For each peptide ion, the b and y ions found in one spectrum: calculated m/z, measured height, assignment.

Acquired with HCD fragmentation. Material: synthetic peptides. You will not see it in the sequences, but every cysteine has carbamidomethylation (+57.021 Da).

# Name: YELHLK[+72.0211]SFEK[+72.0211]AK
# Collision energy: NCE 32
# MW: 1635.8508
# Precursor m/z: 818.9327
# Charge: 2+
  147.113[87] y1
  218.150[79] y2
  293.113[62] b2
  406.197[11] b3
  418.266[27] y3
  472.248[100] b7++
  543.256[78] b4
  610.303[89] b9++
  616.338[92] y9++
  656.340[30] b5
  672.880[20] y10++
  694.377[12] y5
  737.401[10] y11++
  781.409[62] y6
  856.456[39] b6
  943.488[15] b7
  981.525[62] y7
  1090.557[23] b8
  1094.609[53] y8
  1219.599[6] b9
  1231.668[22] y9
  1473.795[2] y11
  1490.753[5] b11

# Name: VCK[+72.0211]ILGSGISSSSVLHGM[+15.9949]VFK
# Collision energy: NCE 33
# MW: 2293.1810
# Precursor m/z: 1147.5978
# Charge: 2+
  147.113[95] y1
  597.307[76] y5
  734.365[80] y6
  847.449[79] y7
  1294.646[100] y12
  1608.805[82] y16

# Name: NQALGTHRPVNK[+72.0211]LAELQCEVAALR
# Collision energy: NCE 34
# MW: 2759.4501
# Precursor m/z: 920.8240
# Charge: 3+
  175.119[100] y1
  243.109[96] b2
  314.146[86] b3
  359.240[13] y3
  529.346[21] y5
  658.388[17] y6
  694.873[33] b12++
  751.415[27] b13++
  1167.621[16] y20++
  1188.623[42] b11

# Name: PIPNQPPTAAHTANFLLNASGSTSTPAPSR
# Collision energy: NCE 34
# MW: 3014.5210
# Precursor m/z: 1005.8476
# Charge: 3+
  175.119[33] y1
  211.144[20] b2
  359.204[17] y3
  422.240[12] b4
  430.241[8] y4
  527.294[44] y5
  550.298[10] b5
  628.341[11] y6
  715.373[18] y7
  779.394[10] b15++
  816.421[18] y8
  903.453[25] y9
  960.474[48] y10
  987.526[34] b10
  1047.506[95] y11
  1118.544[51] y12
  1136.569[9] y23++
  1225.632[26] b12
  1232.587[80] y13
  1233.622[100] y25++
  1345.671[52] y14
  1403.199[12] y28++
  1458.755[25] y15
  1459.741[19] y29++
  1605.823[12] y16
  1719.866[10] y17

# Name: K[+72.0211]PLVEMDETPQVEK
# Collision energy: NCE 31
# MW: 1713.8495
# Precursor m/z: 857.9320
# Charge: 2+
  147.113[30] y1
  276.155[25] y2
  298.176[44] b2
  375.224[16] y3
  411.260[100] b3
  510.329[26] b4
  538.750[2] y9++
  558.268[3] b9++
  600.335[76] y5
  639.371[12] b5
  670.824[1] b11++
  701.383[10] y6
  709.348[6] y12++
  720.358[1] b12++
  757.874[18] y13++
  830.425[29] y7
  885.439[6] b7
  945.452[19] y8
  1014.481[7] b8
  1076.493[41] y9
  1115.529[18] b9
  1205.535[48] y10
  1304.604[27] y11
  1340.640[7] b11
  1417.688[19] y12
  1439.709[4] b12
  1514.741[9] y13

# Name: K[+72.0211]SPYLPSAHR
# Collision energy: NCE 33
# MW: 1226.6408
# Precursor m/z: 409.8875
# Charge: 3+
  156.593[1] y2++
  175.119[69] y1
  192.111[1] y3++
  235.627[1] y4++
  284.154[22] y5++
  288.155[24] b2
  312.178[6] y2
  383.215[14] y3
  385.208[15] b3
  470.247[52] y4
  548.271[12] b4
  567.300[100] y5
  661.356[2] b5
  680.384[12] y6
  843.447[9] y7